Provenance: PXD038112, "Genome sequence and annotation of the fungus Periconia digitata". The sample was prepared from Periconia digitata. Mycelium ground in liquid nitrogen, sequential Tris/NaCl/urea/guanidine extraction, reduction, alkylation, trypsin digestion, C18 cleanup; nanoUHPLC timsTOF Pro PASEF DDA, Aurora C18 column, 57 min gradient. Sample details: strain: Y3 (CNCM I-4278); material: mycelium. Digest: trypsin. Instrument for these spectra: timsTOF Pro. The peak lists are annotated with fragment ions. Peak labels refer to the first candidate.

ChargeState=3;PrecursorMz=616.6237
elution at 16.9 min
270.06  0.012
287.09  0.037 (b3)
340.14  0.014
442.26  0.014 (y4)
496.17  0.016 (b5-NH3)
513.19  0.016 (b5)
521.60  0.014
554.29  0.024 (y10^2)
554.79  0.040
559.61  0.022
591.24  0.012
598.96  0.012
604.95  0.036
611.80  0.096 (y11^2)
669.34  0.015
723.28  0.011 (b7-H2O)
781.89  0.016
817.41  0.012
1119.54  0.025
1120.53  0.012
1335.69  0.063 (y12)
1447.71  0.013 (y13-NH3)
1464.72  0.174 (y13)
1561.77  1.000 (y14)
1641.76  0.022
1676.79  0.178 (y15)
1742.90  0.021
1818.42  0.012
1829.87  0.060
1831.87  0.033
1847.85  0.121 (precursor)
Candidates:
  GNDPELDPDRAPEPPTK (probable)
Modifications: none
Precursor mass error: -11.1 ppm
Share of listed intensity explained: 82%
Peptide ends: one end was not made by the enzyme
Residues whose order the peaks leave open: G1-N2, P8-E13, P14-K17